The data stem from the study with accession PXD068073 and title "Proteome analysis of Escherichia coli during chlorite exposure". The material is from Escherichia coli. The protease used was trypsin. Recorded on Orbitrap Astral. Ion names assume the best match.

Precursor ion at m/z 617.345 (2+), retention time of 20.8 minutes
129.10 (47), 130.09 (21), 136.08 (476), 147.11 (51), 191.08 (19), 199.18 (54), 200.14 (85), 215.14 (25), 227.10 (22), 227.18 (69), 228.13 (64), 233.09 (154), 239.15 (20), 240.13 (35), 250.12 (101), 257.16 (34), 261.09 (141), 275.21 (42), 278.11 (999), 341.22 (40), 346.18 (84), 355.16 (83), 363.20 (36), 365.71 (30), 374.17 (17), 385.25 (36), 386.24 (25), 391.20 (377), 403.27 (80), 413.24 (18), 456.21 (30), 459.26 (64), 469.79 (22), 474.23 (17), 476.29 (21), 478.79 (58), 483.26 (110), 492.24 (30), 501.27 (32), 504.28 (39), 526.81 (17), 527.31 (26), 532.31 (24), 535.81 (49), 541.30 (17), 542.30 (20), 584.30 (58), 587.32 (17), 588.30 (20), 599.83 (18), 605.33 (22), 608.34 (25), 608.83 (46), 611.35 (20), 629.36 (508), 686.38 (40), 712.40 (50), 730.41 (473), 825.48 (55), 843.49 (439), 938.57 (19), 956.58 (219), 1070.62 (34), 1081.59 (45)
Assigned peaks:
- 147.11: y1 +K
- 275.21: y2 +K
- 403.27: y3 +Q
- 532.31: y4 +E
- 629.36: y5 +P
- 730.41: y6 +T
- 365.71: y6++
- 843.49: y7 +L
- 956.58: y8 +I
- 478.79: y8++
- 1070.62: y9 +N
- 535.81: y9++
- 278.11: b2 +YN
- 391.20: b3 +I
- 504.28: b4 +L
- 605.33: b5 +T
- 129.10: y1-H2O
- 130.09: y1-NH3
- 385.25: y3-H2O
- 386.24: y3-NH3
- 611.35: y5-H2O
- 712.40: y6-H2O
- 825.48: y7-H2O
- 413.24: y7-H2O++
- 938.57: y8-H2O
- 469.79: y8-H2O++
- 526.81: y9-H2O++
- 261.09: b2-NH3
- 374.17: b3-NH3
- 587.32: b5-H2O
- 588.30: b5-NH3
- 250.12: a2
- 363.20: a3
- 476.29: a4
- 608.34: p-H2O++
- 608.83: p-NH3++
- 199.18: internal-IL-CO
- 200.14: internal-NI-CO
- 215.14: internal-LT
- 227.10: internal-PE
- 227.18: internal-IL
- 228.13: internal-NI
- 257.16: internal-QK
- 341.22: internal-NIL
- 355.16: internal-PEQ
- 456.21: internal-TPEQ
- 483.26: internal-PEQK
- 136.08: immonium Y
Best hit: YNILTPEQKK
Confidence: 99%
Modified residues: none | Intensity explained: 89% | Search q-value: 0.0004 | Protein: Periplasmic chaperone Spy (spy, Q8XDZ4) | Protein's organism: Escherichia coli | Precursor neutral mass: 1232.675 Da | Stretches of unproven order: none